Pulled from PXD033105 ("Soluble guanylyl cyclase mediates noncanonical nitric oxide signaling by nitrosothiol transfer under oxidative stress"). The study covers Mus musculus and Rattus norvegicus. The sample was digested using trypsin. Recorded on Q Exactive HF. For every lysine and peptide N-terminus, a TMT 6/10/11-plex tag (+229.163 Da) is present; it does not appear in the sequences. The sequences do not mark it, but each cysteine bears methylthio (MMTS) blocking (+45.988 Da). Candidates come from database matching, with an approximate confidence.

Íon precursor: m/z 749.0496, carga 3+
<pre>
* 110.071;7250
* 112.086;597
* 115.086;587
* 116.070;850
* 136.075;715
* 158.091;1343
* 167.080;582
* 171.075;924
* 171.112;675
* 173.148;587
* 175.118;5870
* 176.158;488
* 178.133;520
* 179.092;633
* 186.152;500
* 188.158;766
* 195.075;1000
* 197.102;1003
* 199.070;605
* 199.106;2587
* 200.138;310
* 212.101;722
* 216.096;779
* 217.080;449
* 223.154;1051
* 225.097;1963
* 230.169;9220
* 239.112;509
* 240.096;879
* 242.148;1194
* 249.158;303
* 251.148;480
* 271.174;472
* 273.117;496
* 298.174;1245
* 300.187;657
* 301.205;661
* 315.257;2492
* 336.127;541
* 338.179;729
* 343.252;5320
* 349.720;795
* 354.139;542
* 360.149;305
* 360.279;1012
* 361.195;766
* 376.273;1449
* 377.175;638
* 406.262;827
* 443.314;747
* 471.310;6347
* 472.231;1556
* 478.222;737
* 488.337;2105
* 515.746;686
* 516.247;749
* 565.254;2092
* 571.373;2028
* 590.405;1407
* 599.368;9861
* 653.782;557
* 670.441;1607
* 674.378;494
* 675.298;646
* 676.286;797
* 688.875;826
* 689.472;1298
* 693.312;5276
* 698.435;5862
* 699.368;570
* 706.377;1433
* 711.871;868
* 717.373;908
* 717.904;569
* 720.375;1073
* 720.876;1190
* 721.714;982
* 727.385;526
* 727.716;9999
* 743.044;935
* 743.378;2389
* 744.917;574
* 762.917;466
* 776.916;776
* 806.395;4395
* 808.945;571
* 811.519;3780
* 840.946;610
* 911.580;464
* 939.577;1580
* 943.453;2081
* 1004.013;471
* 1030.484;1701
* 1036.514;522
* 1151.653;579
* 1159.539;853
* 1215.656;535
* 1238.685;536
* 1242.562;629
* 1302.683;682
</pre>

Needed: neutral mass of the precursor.
(m/z − 1.00728) × 3 = 2244.127 Da.

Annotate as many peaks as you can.
175.12,y1
377.18,y3
478.22,y4
565.25,y5
693.31,y6
806.40,y7
943.45,y8
472.23,y8 2+
1030.48,y9
515.75,y9 2+
653.78,y11 2+
343.25,b1
471.31,b2
599.37,b3
698.44,b4
811.52,b5
939.58,b6
1215.66,b8
1302.68,b9
720.38,b10 2+
776.92,b11 2+
840.95,b12 2+
158.09,y1-NH3
273.12,y2-NH3
360.15,y3-NH3
675.30,y6-H2O
676.29,y6-NH3
1242.56,y11-CH4SO
1151.65,b8-CH4SO
1238.69,b9-CH4SO
315.26,a1
443.31,a2
571.37,a3
670.44,a4
911.58,a6
727.72,precursor-CH4SO 3+
743.04,precursor-H2O 3+
743.38,precursor-NH3 3+
197.10,internal SH-CO
199.07,internal ES-H2O
216.10,internal QS
217.08,internal ES
223.15,internal HI-CO
225.10,internal SH
242.15,internal LQ
251.15,internal HI
336.13,internal ESH-H2O
338.18,internal SHI
354.14,internal ESH
110.07,Imm-H
112.09,Imm-R-NH3
230.17,tag ion
516.25,y9 2+ 13C
720.88,b10 2+ 13C

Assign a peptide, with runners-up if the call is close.
1. LQQVLQM[+15.9949]ESHIQSTSDR [firm]

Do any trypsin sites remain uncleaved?
None present.

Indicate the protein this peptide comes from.
Importin subunit beta-1 (Kpnb1, P70168, Mus musculus), residues 558 to 574; it is shared, with other genes numbering 1.

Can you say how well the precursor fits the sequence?
The deviation from the calculated m/z of 749.0530 is -4.5 ppm.

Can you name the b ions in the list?
b1, b2, b3, b4, b5, b6, b8, b9, b10, b11 and b12.